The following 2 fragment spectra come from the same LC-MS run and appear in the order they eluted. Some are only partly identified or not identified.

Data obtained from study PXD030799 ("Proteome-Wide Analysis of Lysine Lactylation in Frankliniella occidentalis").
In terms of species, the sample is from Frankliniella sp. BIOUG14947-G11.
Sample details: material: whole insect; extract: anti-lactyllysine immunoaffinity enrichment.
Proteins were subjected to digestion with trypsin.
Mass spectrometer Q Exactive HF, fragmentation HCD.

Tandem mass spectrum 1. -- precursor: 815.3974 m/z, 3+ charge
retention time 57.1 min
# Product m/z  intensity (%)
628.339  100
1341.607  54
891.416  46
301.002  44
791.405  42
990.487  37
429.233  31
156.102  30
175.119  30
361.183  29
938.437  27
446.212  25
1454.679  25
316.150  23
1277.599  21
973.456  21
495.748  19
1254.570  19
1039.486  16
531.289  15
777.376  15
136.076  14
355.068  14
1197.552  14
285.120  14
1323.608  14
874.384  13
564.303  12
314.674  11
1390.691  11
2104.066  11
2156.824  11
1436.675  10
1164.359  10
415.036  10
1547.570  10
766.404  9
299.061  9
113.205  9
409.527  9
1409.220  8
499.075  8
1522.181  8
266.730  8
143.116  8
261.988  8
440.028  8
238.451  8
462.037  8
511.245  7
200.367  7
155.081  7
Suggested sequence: K(lac)DLYANNVLSGGTTM(ox)YPGIADR - good
Elemental formula: C105H166N28O37S
Observed mass: 2443.170 Da
Residues whose order the peaks leave open: K1-D2, Y4-N6, G12-T13, G18-I19, A20-D21
Marked peaks:
136.08 → Imm-Y
155.08 → int(PG)
175.12 → y1+
314.67 → y6++
316.15 → b2+
361.18 → y3+
429.23 → b3+
446.21 → b7++
495.75 → b8++
511.25 → y9-H2O++
531.29 → y5+
628.34 → y6+
777.38 → b6+
791.41 → y7+
874.38 → b7-NH3+
891.42 → b7+
938.44 → y8+
973.46 → b8-NH3+
990.49 → b8+
1039.49 → y9+
1197.55 → y11+
1254.57 → y12+
1323.61 → y13-H2O+
1341.61 → y13+
1390.69 → y14-CH4SO+
1436.68 → y14-H2O+
1454.68 → y14+

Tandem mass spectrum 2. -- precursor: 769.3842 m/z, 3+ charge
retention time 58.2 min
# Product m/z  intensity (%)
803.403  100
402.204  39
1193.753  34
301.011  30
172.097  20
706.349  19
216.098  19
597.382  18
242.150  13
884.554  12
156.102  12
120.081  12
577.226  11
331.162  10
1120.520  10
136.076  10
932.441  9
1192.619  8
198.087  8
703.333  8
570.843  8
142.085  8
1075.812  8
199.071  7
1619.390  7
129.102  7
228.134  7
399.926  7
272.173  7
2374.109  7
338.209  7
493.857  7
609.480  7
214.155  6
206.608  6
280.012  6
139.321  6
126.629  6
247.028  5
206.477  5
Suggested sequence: QLIVGVN(deam)K(hib)MDSTEPPFSEAR with an M+1 precursor - tentative
Observed mass: 2305.131 Da (M+1 peak)
Marked peaks:
120.08 → Imm-F
214.16 → a2+
242.15 → b2+
338.21 → b3-NH3+
402.20 → y7++
706.35 → y6+
803.40 → y7+
932.44 → y8+
1120.52 → y10+